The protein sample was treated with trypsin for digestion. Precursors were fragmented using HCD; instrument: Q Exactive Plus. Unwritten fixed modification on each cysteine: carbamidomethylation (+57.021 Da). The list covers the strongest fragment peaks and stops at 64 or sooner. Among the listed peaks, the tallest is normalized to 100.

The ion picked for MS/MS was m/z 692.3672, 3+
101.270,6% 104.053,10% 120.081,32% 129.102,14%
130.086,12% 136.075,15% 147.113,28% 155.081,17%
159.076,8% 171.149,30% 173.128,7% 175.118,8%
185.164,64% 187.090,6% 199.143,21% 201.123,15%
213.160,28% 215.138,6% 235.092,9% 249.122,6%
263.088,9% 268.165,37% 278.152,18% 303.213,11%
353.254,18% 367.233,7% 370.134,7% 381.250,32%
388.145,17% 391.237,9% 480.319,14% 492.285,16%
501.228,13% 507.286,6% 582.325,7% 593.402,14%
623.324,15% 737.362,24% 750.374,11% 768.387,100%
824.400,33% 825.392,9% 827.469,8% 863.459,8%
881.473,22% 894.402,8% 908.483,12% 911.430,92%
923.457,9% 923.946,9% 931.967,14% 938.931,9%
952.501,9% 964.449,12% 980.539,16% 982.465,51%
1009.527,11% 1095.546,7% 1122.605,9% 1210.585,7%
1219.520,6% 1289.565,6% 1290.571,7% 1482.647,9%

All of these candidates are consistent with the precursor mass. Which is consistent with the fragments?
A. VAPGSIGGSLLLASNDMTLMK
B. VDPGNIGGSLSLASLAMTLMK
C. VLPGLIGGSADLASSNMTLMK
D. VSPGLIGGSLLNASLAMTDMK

VLPGLIGGSADLASSNMTLMK, candidate C.

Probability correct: 0.99
Peaks accounted for: imm M at 104.053, y1-18 at 129.102, y1-17 at 130.086, y1 at 147.113, int PG at 155.081, int SA at 159.076, a2 at 185.164, b2 at 213.160, int TL at 215.138, int LPG at 268.165, y2 at 278.152, b4 at 367.233, int LPGL at 381.250, y3 at 391.237, b5 at 480.319, y4 at 492.285, b6 at 593.402, y5 at 623.324, y6 at 737.362, y7 at 824.400, y8-17 at 894.402, y8 at 911.430, y19-17^2 at 923.457, y19^2 at 931.967, y9-18 at 964.449, b11 at 980.539, y9 at 982.465, y10 at 1095.546, y11 at 1210.585